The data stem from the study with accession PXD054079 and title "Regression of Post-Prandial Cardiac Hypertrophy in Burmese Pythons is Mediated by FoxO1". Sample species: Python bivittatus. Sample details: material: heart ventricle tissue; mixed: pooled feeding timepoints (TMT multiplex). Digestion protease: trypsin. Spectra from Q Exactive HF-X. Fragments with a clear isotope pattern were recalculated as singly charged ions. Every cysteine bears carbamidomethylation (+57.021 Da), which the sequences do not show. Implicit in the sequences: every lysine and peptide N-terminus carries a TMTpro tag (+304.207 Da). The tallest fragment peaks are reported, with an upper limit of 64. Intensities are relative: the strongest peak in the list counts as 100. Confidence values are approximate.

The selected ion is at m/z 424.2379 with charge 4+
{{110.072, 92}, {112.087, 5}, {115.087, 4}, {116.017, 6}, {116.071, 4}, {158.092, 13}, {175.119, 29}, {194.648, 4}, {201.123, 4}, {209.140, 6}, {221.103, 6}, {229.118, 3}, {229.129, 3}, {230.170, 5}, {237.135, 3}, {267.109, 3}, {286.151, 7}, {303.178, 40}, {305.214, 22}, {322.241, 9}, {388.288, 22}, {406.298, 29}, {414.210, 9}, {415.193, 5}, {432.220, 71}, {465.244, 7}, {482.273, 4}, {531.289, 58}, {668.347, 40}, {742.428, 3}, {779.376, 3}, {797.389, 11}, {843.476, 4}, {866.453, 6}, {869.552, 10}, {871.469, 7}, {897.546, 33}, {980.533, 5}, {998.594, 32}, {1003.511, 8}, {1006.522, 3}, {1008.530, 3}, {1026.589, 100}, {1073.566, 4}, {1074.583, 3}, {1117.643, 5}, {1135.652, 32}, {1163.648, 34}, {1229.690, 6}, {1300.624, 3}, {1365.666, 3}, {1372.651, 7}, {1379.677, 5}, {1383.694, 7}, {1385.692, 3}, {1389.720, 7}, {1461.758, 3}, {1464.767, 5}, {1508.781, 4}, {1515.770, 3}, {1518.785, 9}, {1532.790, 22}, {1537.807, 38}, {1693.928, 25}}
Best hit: CKEHVEGAR - 99%
Chemical formula: C59[13C]14H122N18[15N]4O21S | Calculated monoisotopic mass: 1692.9227 Da | Error: -0.1 ppm | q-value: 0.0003 | Protein match: Laminin subunit beta-1 (LOC103062972, A0A9F2WH13) | Protein positions: 435-443 | Species: Python bivittatus | Observed mass: 1692.922 Da | Residues the ladder does not order: G7-A8
Ions assigned: b(3) = 1026.589, Imm-H = 110.072, y(4) = 432.220, y(5) = 531.289, y(3) = 303.178, y(6) = 668.347, b(4) = 1163.648, b(2) = 897.546, a(3) = 998.594, a(4) = 1135.652, y(1) = 175.119, precursor = 1693.928, tag ion = 305.214, y(1)-NH3 = 158.092, y(7) = 797.389, a(2) = 869.552, y(4)-H2O = 414.210, b(1) = 465.244, y(3)-NH3 = 286.151, y(8) = 1229.690, internal-HV-CO = 209.140, y(4)-NH3 = 415.193, Imm-R-NH3 = 112.087, internal-VE-CO = 201.123, y(2)-NH3 = 229.129, internal-VE = 229.118, internal-HV = 237.135, y(7)-H2O = 779.376, internal-EH = 267.109